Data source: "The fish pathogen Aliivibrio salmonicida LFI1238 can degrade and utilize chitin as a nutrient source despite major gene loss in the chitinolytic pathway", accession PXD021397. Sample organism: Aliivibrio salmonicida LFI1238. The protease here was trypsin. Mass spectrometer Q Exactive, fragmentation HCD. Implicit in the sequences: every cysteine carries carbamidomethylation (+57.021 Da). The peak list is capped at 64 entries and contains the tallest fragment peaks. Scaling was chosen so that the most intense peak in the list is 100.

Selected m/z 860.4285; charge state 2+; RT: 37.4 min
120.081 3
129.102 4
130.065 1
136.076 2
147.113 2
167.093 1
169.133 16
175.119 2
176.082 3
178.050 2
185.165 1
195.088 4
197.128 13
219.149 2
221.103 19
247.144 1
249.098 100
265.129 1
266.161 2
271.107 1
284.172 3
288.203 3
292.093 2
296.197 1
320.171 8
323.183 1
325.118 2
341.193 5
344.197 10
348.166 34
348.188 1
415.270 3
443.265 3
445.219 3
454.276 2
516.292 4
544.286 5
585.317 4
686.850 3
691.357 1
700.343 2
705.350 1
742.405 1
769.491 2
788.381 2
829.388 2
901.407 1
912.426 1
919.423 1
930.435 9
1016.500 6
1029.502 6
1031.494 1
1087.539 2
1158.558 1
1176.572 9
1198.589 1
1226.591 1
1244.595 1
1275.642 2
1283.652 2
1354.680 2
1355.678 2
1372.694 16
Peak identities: 120.08 (imm. F), 129.10 (y1-18), 147.11 (y1), 167.09 (GH-28 internal), 169.13 (VP-28 internal), 195.09 (GH internal), 197.13 (VP internal), 219.15 (VF-28 internal), 221.10 (a2), 247.14 (VF internal), 249.10 (b2), 266.16 (y2-18), 284.17 (y2), 296.20 (VPV internal), 320.17 (a3), 323.18 (y3-18), 341.19 (y3), 344.20 (PVF internal), 348.17 (b3), 443.27 (VPVF internal), 445.22 (b4), 454.28 (y4), 516.29 (a5), 544.29 (b5), 585.32 (y5), 686.85 (y12^2), 691.36 (b6), 700.34 (y6), 829.39 (y7), 912.43 (y8-18), 930.44 (y8), 1029.50 (y9), 1158.56 (y10-18), 1176.57 (y10), 1275.64 (y11), 1354.68 (y12-18), 1355.68 (y12-17), 1372.69 (y12)
Potential peptides:
1. [Gln->pyro-Glu]-QHVPVFVTEDMIGHK (confidence 0.99)
Modified residues: cyclisation to pyroglutamate on the N-terminus | Calculated monoisotopic mass: 1718.8450 Da | Bonds covered: 13 of 14 | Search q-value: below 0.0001 | Residues whose order the peaks leave open: Q1-H2